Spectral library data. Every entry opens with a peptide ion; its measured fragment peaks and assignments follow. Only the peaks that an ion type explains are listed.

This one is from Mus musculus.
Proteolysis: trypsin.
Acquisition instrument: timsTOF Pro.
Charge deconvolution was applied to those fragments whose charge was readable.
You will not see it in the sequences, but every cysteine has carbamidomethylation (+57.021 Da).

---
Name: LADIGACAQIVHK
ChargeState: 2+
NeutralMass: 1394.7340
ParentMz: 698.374
peak_list:
  - [229.118, 7, "int. DI"]
  - [266.161, 10, "y2-H2O+"]
  - [284.170, 18, "y2+"]
  - [300.153, 8, "b3+"]
  - [383.238, 14, "y3+"]
  - [419.715, 15, "y7-NH3++"]
  - [492.266, 9, "y9++"]
  - [624.378, 4, "y5+"]
  - [695.428, 17, "y6+"]
  - [701.337, 7, "b7+"]
  - [772.352, 7, "b8+"]
  - [855.450, 63, "y7+"]
  - [926.487, 32, "y8+"]
  - [983.508, 100, "y9+"]
  - [1096.588, 40, "y10+"]
  - [1211.618, 17, "y11+"]
Conf.: high, 99%

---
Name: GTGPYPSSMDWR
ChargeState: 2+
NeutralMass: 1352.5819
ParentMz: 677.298
peak_list:
  - [361.195, 11, "y2+"]
  - [448.220, 1, "a5+"]
  - [458.203, 2, "b5-H2O+"]
  - [476.210, 6, "b5+"]
  - [642.285, 2, "b7-H2O+"]
  - [694.298, 5, "y5+"]
  - [781.326, 15, "y6+"]
  - [860.370, 6, "b9-H2O+"]
  - [878.380, 100, "b9+"]
  - [1041.445, 6, "y8+"]
  - [1178.517, 2, "y10-NH3+"]
Conf.: high, 99%

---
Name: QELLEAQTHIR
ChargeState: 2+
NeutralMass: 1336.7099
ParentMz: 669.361
peak_list:
  - [230.111, 8, "a2+"]
  - [240.098, 6, "b2-H2O+"]
  - [241.083, 17, "b2-NH3+"]
  - [258.107, 16, "b2+"]
  - [353.178, 7, "b3-H2O+"]
  - [371.188, 13, "b3+"]
  - [467.241, 12, "b4-NH3+"]
  - [526.308, 9, "y4+"]
  - [595.311, 6, "b5-H2O+"]
  - [654.368, 16, "y5+"]
  - [667.324, 10, "b6-NH3+"]
  - [684.357, 13, "b6+"]
  - [708.368, 10, "y6-NH3+"]
  - [725.403, 41, "y6+"]
  - [794.415, 7, "b7-H2O+"]
  - [854.448, 100, "y7+"]
  - [967.527, 72, "y8+"]
  - [1063.584, 10, "y9-NH3+"]
  - [1080.599, 15, "y9+"]
Conf.: high, 99%